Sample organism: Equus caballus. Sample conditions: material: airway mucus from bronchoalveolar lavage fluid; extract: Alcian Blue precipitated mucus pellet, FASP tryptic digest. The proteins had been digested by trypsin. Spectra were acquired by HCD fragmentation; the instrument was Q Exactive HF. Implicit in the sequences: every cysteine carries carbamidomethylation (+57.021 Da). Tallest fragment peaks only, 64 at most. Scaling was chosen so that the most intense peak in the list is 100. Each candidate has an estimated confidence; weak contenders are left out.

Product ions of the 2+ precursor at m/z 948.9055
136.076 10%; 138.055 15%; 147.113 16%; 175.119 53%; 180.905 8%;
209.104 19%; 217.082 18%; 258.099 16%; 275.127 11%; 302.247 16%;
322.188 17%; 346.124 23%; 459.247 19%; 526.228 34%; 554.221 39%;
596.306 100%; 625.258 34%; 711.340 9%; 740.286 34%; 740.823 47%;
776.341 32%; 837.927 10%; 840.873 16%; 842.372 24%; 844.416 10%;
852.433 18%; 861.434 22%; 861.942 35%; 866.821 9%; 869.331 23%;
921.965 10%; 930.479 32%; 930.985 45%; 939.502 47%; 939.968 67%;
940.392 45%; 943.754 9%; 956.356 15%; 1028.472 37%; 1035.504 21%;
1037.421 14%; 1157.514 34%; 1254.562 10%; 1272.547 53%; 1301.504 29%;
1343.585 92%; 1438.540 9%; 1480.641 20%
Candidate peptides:
  SEEAHADESVMDHHFR: very strong, 99%
Modified residues: none | Formula: C78H113N25O29S | Theoretical neutral mass: 1895.7857 Da | Matched intensity: 67% | Cleavages seen: 14 of 15 | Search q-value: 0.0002 | Protein's organism: Equus caballus | Residues whose order the peaks leave open: S1-E2
Fragment annotation: y1 (175.12), int(AH) (209.10), b2 (217.08), int(HH) (275.13), y2 (322.19), b3 (346.12), y3 (459.25), a5 (526.23), b5 (554.22), y4 (596.31), b6 (625.26), y5 (711.34), b7 (740.29), y12(2+) (740.82), y13(2+) (776.34), y14(2+) (840.87), y6 (842.37), b8 (869.33), parent-NH3(2+) (940.39), b9 (956.36), y8 (1028.47), b10-H2O (1037.42), y9 (1157.51), y10 (1272.55), b12 (1301.50), y11 (1343.59), y12 (1480.64)